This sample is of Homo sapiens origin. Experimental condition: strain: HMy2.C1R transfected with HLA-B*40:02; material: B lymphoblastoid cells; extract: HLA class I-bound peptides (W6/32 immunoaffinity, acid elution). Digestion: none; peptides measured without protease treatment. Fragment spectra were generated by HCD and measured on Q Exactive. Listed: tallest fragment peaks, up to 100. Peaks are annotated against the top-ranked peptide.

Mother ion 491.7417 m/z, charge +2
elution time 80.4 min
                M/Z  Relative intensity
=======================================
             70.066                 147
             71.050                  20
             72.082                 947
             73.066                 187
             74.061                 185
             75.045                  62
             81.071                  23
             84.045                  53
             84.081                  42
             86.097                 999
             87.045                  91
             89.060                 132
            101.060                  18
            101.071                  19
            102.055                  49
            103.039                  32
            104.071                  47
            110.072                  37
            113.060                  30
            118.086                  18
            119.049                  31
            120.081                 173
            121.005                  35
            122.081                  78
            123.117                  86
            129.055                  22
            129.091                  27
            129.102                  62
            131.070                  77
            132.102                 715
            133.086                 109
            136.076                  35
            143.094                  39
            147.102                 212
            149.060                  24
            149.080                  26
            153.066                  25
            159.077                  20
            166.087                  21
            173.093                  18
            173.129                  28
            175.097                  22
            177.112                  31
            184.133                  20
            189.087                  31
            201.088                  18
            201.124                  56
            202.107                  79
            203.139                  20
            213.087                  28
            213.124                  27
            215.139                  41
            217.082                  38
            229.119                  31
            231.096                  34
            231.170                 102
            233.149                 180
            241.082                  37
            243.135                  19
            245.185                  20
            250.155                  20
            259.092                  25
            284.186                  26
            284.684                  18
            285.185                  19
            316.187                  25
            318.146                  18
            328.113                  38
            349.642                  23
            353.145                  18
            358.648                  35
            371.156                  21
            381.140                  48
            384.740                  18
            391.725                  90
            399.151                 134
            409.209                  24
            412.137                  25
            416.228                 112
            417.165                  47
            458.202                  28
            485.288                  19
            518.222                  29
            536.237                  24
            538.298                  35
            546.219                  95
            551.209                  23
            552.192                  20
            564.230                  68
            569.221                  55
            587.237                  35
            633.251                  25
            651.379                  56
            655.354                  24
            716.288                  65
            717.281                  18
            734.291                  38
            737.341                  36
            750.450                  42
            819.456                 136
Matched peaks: 72.082 (imm V); 74.061 (imm T); 84.045 (imm E-H2O); 86.097 (imm L/I); 102.055 (a1); 120.081 (imm F); 132.102 (y1); 159.077 (internal-SA); 173.129 (internal-TV-CO); 189.087 (internal-ST); 201.124 (internal-TV); 217.082 (internal-ES); 231.096 (a2); 231.170 (y2); 241.082 (b2-H2O); 259.092 (b2); 328.113 (b3-H2O); 399.151 (b4-H2O); 417.165 (b4); 536.237 (a5); 546.219 (b5-H2O); 564.230 (b5); 633.251 (b6-H2O)
Ranking:
* EESAFSTVL [0.98]
Modified residues: none
Precursor error: +3.4 ppm
Share of listed intensity explained: 52%
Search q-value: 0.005
Protein: DmX-like protein 1 (DMXL1, Q9Y485)
Residues: 617-625
Organism: Homo sapiens
Stretches of unproven order: S3-A4, S6-T7